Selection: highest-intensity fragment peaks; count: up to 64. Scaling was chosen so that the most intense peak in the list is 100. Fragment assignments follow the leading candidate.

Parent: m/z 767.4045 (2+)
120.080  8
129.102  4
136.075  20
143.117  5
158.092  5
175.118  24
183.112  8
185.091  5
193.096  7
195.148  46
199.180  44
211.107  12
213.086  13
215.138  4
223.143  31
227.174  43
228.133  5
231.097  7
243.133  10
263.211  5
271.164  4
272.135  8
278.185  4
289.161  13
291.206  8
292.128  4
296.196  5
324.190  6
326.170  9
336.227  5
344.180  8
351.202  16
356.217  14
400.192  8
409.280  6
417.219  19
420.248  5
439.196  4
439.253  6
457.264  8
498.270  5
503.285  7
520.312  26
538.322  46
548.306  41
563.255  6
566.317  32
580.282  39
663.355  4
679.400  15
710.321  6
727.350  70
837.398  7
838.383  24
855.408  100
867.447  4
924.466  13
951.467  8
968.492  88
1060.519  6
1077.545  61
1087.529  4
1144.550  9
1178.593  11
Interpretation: not identified

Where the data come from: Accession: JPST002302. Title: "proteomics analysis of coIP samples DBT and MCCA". Species of origin: Mus musculus. Proteolysis was carried out with trypsin. Spectra were acquired by HCD fragmentation; the instrument was Q Exactive.